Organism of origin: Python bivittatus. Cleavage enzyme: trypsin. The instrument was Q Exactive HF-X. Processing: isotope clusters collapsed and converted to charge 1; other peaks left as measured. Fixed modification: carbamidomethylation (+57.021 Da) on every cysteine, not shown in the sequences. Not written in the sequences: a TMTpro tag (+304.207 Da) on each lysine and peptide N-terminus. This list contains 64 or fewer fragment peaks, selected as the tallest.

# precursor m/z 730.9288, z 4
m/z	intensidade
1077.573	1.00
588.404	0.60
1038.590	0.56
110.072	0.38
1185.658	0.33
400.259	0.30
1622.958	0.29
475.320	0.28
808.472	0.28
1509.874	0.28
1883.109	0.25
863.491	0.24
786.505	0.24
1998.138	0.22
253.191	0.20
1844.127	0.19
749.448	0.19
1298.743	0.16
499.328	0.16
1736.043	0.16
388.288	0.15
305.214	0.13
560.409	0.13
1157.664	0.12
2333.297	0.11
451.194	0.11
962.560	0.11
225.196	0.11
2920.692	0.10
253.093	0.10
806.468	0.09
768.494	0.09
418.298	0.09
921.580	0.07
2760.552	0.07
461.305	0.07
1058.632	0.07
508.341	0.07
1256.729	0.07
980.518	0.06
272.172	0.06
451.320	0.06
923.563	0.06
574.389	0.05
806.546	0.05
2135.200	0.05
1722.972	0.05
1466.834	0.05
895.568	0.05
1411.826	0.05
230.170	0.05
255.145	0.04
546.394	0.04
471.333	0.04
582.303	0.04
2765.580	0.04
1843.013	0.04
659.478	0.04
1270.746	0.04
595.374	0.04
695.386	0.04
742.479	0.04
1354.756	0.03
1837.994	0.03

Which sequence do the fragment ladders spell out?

Precursor: m/z 730.9288; charge: 4+; neutral mass: 2919.686 Da.

The y ions, taken from the C-terminus, build up from water plus a proton (19.018):
y2 272.172: +253.154 = possibly P + R
y4 582.303: +310.131 = possibly F + Y
y5 695.386: +113.083 = L/I
y6 808.472: +113.086 = L/I
y8 980.518: +172.046 = possibly D + G
y9 1077.573: +97.055 = P
y10 1509.874: +432.301 = K(+304.21)
y11 1622.958: +113.084 = L/I
y12 1736.043: +113.085 = L/I
y13 1883.109: +147.066 = F
y15 2135.200: +252.091 = possibly D + H
y17 2333.297: +198.097 = possibly P + T
Final y -> MH+: 587.40 = an unassigned stretch

b series, read from the N-terminus, beginning at a proton (1.007):
b1 418.298: +417.291 = L/I with the terminal +304.21
b2 475.320: +57.022 = G
b3 588.404: +113.084 = L/I
b5 786.505: +198.101 = possibly P + T
b6 923.563: +137.058 = H
b7 1038.590: +115.027 = D
b8 1185.658: +147.068 = F
b9 1298.743: +113.085 = L/I
b10 1411.826: +113.083 = L/I
b11 1844.127: +432.301 = K(+304.21)

What the steps support is LGL{198.101}HDFLLKP{172.046}LL{310.131}{253.154}; they leave the rest open. Leu and Ile weigh the same, so both are written L.

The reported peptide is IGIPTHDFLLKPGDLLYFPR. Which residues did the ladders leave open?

198.101 = PT (calculated 198.100)
172.046 = GD (calculated 172.048)
310.131 = YF (calculated 310.132)
253.154 = PR (calculated 253.154)
Calculated mass 2919.687 Da; observed 2919.686 Da.

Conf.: very strong
Fragment matches:
* 110.072 = H immonium
* 253.093 = internal HD
* 255.145 = y2-NH3
* 272.172 = y2
* 305.214 = tag ion
* 418.298 = b1
* 451.194 = internal PTHD
* 475.320 = b2
* 546.394 = internal LK
* 560.409 = a3
* 582.303 = y4
* 588.404 = b3
* 659.478 = internal LLK
* 695.386 = y5
* 768.494 = b5-H2O
* 786.505 = b5
* 806.546 = internal FLLK
* 808.472 = y6
* 895.568 = a6
* 923.563 = b6
* 980.518 = y8
* 1038.590 = b7
* 1077.573 = y9
* 1157.664 = a8
* 1185.658 = b8
* 1270.746 = a9
* 1298.743 = b9
* 1411.826 = b10
* 1509.874 = y10
* 1622.958 = y11
* 1736.043 = y12
* 1844.127 = b11
* 1883.109 = y13
* 2135.200 = y15
* 2333.297 = y17
* 2920.692 = precursor